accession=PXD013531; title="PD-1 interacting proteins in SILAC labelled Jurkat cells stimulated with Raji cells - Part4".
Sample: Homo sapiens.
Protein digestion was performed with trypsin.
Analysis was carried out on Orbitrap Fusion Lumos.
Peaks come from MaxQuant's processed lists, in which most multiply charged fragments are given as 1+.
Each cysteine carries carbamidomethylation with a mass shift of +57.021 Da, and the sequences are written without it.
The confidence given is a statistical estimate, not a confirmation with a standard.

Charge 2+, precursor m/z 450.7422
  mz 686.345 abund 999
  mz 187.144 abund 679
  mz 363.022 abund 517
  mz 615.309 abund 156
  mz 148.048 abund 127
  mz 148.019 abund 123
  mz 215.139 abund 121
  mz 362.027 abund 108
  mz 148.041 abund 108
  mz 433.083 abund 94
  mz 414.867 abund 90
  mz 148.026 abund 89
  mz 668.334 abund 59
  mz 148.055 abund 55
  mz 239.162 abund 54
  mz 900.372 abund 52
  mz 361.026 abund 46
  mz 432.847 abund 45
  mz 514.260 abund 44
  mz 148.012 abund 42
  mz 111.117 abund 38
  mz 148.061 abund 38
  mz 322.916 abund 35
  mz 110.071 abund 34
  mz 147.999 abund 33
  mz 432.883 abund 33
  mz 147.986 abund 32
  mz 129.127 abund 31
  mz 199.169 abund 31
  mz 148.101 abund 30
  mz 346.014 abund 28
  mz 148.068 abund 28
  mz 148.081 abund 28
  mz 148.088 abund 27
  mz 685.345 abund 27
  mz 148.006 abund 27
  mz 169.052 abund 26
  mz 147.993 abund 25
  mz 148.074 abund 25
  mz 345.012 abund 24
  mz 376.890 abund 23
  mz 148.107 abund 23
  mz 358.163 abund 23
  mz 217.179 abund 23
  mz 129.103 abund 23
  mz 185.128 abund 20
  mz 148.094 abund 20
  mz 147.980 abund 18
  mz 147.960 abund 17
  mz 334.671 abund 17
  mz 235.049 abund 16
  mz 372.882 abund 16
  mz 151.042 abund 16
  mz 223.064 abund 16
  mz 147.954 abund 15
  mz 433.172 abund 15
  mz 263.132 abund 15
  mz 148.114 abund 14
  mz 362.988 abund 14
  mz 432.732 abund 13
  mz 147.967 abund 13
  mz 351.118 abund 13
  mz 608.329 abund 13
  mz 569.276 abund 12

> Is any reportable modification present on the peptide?
The answer is yes: a heavy SILAC label on R8.

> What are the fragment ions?
m/z 185.128: y1
m/z 187.144: a2
m/z 215.139: b2
m/z 334.671: y6-H2O++
m/z 514.260: y4
m/z 615.309: y5
m/z 668.334: y6-H2O
m/z 686.345: y6

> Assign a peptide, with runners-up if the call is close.
TIATSQNR[Label:13C(6)15N(4)]
P(correct): 95%

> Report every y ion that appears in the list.
y1, y4, y5 and y6.

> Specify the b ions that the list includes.
b2.

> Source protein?
Prohibitin-2 (PHB2, Q99623), residues 263 to 270.